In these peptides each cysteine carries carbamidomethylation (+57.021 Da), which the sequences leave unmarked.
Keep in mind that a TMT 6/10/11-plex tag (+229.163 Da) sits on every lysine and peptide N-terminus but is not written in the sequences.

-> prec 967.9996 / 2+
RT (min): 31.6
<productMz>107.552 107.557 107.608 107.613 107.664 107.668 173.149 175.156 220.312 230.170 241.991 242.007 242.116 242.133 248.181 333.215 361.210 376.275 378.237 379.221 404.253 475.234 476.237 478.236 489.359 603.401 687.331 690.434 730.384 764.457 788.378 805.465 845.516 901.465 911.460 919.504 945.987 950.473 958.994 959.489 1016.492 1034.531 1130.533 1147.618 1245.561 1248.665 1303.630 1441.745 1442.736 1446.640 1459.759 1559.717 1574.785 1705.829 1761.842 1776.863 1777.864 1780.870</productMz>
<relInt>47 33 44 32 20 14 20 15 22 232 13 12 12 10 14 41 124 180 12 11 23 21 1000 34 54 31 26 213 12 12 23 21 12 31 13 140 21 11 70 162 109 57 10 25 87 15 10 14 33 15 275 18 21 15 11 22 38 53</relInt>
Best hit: MDPNTLDNDSNLK
ID confidence: 0.99
Modifications: only the fixed ones; Chemical formula: C75[13C]8H137N19[15N]2O29S; Calculated mass: 1933.9821 Da; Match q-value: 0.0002; Order not fixed by the main ion series: P3-N4
Annotation: {"cleaved tag": 230.170, "a1": 333.215, "b1": 361.210, "y1": 376.275, "b2": 476.237, "y2": 489.359, "y3": 603.401, "b4": 687.331, "y4": 690.434, "y11²⁺": 730.384, "b5": 788.378, "y5": 805.465, "b6": 901.465, "y6": 919.504, "precursor-H2O²⁺": 958.994, "precursor-NH3²⁺": 959.489, "b7": 1016.492, "y7": 1034.531, "b8": 1130.533, "y8": 1147.618, "b9": 1245.561, "y9": 1248.665, "y11-H2O": 1441.745, "y11-NH3": 1442.736, "b11": 1446.640, "y11": 1459.759, "b12": 1559.717, "y12": 1574.785}

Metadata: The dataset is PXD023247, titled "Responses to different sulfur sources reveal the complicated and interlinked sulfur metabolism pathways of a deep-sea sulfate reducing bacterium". Organism: Oceanidesulfovibrio marinus. Conditions of this sample: run type: fraction series; strain: CS1; material: cells. Protease: trypsin. Precursors were fragmented using HCD; instrument: Q Exactive Plus.